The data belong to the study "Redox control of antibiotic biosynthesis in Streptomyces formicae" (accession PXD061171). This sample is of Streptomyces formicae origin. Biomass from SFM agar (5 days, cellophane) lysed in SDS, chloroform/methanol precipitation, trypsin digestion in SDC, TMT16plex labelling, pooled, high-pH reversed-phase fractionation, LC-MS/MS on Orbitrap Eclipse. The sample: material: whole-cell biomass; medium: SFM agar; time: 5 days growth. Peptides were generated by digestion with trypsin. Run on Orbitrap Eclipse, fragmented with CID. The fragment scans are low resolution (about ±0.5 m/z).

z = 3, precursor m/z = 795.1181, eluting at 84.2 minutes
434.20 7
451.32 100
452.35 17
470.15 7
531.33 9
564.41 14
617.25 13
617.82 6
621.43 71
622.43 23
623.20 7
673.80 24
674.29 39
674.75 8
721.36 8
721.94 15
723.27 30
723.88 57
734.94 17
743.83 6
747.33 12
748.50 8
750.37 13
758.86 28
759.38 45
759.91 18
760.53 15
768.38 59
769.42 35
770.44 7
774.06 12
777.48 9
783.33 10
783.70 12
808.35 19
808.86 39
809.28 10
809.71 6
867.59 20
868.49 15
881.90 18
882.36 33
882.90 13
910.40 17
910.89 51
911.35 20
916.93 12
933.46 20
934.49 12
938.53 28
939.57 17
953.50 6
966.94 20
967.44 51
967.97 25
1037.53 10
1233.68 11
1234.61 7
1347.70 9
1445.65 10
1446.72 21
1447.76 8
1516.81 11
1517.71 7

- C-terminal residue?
  Lysine, symbol K.

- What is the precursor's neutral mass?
  2382.332 Da = 3 × (m/z − 1.00728).

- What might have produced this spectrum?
  [TMTpro]-EEIASVGAGDIVAVM[Oxidation]GLK[TMTpro], confident

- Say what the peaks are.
  434.20 → b1+
451.32 → y1+
452.35 → y1+ isotope
531.33 → b8++
564.41 → y2+
617.25 → b10++
621.43 → y3+
622.43 → y3+ isotope
674.29 → b11++
723.88 → b12++
747.33 → b4+
748.50 → b4+ isotope
759.38 → b13++
768.38 → y4+
769.42 → y4+ isotope
808.86 → b14++
867.59 → y5+
882.36 → b15++
910.40 → b16++
911.35 → y16++
933.46 → b6+
934.49 → b6+ isotope
938.53 → y6+
939.57 → y6+ isotope
967.44 → b17++
1037.53 → y7+
1233.68 → b10+
1234.61 → b10+ isotope
1445.65 → b12+
1516.81 → b13+
1517.71 → b13+ isotope

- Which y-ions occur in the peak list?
  y1, y2, y3, y4, y5, y6, y7 and y16.

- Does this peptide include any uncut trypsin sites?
  There are none.

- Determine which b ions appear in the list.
  b1, b4, b6, b8, b10, b11, b12, b13, b14, b15, b16 and b17.